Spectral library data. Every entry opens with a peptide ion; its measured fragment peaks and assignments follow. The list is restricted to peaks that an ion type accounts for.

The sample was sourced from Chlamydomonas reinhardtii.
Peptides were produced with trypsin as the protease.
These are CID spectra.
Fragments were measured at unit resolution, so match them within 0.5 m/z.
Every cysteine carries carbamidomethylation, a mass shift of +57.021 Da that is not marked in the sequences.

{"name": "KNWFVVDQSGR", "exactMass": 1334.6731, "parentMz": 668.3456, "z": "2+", "peaks": [[412.2, 11, "b(3)-NH3"], [429.3, 21, "b(3)"], [447.3, 64, "y(4)"], [448.3, 26, "y(4) 13C"], [547.4, 13, "y(9)^2"], [559.4, 15, "b(4)-NH3"], [562.4, 44, "y(5)"], [563.3, 11, "y(5) 13C"], [576.3, 15, "b(4)"], [657.3, 14, "b(5)-H2O"], [658.4, 17, "b(5)-NH3"], [659.7, 100, "precursor-H2O^2"], [661.3, 67, "y(6)"], [662.4, 14, "y(6) 13C"], [760.5, 77, "y(7)"], [761.4, 27, "y(7) 13C"], [774.4, 17, "b(6)"], [889.5, 47, "b(7)"], [907.4, 73, "y(8)"], [908.4, 40, "y(8) 13C"], [999.5, 12, "b(8)-H2O"], [1093.5, 69, "y(9)"], [1094.6, 37, "y(9) 13C"], [1207.6, 85, "y(10)"], [1208.6, 50, "y(10) 13C"]]}
Certainty: 99%

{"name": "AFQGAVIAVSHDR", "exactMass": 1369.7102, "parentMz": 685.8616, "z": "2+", "peaks": [[514.3, 61, "y(4)"], [515.3, 10, "y(4) 13C"], [574.4, 20, "b(6)"], [577.1, 36, "y(11)^2"], [595.4, 35, "y(5)-H2O"], [613.4, 41, "y(5)"], [614.4, 10, "y(5) 13C"], [650.4, 14, "y(12)^2"], [667.4, 30, "y(6)-NH3"], [758.4, 14, "b(8)"], [797.4, 100, "y(7)"], [798.4, 29, "y(7) 13C"], [857.5, 15, "b(9)"], [858.5, 7, "b(9) 13C"], [896.5, 52, "y(8)"], [897.5, 19, "y(8) 13C"], [1024.6, 47, "y(10)"], [1025.5, 19, "y(10) 13C"], [1196.6, 12, "b(12)"]]}
Certainty: 99%

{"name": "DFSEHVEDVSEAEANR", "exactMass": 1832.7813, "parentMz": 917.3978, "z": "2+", "peaks": [[360.3, 6, "y(3)"], [489.2, 5, "y(4)"], [560.3, 16, "y(5)"], [588.3, 11, "a(5)"], [598.3, 4, "b(5)-H2O"], [616.3, 29, "b(5)"], [617.3, 5, "b(5) 13C"], [678.3, 26, "y(12)^2"], [687.3, 10, "a(6)"], [689.4, 10, "y(6)"], [697.3, 7, "b(6)-H2O"], [715.3, 37, "b(6)"], [776.4, 41, "y(7)"], [777.4, 15, "y(7) 13C"], [786.5, 21, "y(14)^2"], [826.4, 4, "b(7)-H2O"], [844.4, 20, "b(7)"], [845.4, 6, "b(7) 13C"], [851.1, 10, "y(15)-H2O^2"], [860.1, 53, "y(15)^2"], [875.4, 42, "y(8)"], [876.4, 11, "y(8) 13C"], [908.5, 12, "precursor-H2O^2"], [959.4, 29, "b(8)"], [960.4, 8, "b(8) 13C"], [990.5, 33, "y(9)"], [991.4, 14, "y(9) 13C"], [1058.4, 24, "b(9)"], [1059.4, 11, "b(9) 13C"], [1101.5, 9, "y(10)-H2O"], [1119.5, 100, "y(10)"], [1120.5, 35, "y(10) 13C"], [1127.5, 4, "b(10)-H2O"], [1145.5, 6, "b(10)"], [1218.6, 63, "y(11)"], [1219.6, 27, "y(11) 13C"], [1256.6, 4, "b(11)-H2O"], [1274.6, 6, "b(11)"], [1275.5, 4, "b(11) 13C"], [1345.6, 6, "b(12)"], [1355.6, 17, "y(12)"], [1356.6, 9, "y(12) 13C"], [1474.6, 9, "b(13)"], [1475.6, 6, "b(13) 13C"]]}
Certainty: 99%